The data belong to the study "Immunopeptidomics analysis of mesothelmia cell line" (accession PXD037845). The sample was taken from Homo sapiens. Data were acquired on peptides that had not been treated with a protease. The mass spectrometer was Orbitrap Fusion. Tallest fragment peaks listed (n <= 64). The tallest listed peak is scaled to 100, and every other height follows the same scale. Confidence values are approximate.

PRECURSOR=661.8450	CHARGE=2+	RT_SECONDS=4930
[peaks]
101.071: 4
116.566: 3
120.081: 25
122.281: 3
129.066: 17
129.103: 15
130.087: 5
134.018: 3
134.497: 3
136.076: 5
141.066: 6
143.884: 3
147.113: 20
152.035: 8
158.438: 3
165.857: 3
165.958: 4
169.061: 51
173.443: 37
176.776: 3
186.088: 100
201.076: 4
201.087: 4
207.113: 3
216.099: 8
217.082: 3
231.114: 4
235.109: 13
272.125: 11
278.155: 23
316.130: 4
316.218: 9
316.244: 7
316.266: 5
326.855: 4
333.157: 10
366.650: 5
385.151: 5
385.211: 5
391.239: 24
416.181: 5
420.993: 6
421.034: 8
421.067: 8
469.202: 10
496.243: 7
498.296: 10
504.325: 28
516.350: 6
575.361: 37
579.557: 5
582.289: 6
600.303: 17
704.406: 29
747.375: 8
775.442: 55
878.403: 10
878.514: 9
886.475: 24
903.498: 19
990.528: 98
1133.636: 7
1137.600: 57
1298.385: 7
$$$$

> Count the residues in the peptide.
It contains 12 residues.

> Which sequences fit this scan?
GQFSQAEALLMK (prob. 99%)

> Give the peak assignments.
186.088: b2, 990.528: y9, 1137.600: y10, 775.442: y7, 169.061: b2-NH3, 575.361: y5, 704.406: y6, 504.325: y4, 120.081: Imm-F, 391.239: y3, 886.475: y8-NH3, 278.155: y2, 147.113: y1, 903.498: y8, 129.103: y1-H2O, 235.109: internal FS, 272.125: internal AEA, 333.157: b3, 216.099: internal SQ, 385.211: internal AEAL, 130.087: y1-NH3, 416.181: internal SQAE, 101.071: Imm-Q, 201.087: internal AE, 316.130: b3-NH3, 207.113: internal FS-CO

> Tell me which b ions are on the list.
b2 and b3.